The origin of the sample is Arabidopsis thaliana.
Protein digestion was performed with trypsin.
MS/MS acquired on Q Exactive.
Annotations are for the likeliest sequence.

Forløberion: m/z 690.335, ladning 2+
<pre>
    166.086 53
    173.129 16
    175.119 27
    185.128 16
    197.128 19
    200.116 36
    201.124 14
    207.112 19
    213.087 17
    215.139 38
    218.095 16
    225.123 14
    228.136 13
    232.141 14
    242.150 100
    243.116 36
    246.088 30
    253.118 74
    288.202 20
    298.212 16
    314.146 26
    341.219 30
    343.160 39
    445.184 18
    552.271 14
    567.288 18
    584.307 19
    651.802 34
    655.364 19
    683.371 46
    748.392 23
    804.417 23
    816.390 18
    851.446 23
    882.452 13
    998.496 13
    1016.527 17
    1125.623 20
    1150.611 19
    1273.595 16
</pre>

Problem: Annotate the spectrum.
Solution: y1 at 166.09; b2-NH3 at 225.12; b2 at 242.15; y2 at 253.12; internal-AQN at 314.15; b3 at 341.22; internal-VEN at 343.16; internal-AQNM at 445.18; b5 at 584.31; b6 at 683.37

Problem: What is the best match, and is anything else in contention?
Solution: {"IQVENVAQNMSF": 0.99}

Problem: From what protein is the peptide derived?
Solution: Homeobox-leucine zipper protein HDG6 (HDG6, Q9FVI6), residues 486 to 497 (shared; other genes: 4).

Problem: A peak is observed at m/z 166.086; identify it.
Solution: Assignment for m/z 166.086: y1, i.e. the last residue (F), charge 1+.

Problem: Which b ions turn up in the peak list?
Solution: b2, b3, b5 and b6.

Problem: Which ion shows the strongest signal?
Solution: The ion at m/z 242.150 is b2, corresponding to the first 2 residues (IQ), charge 1+.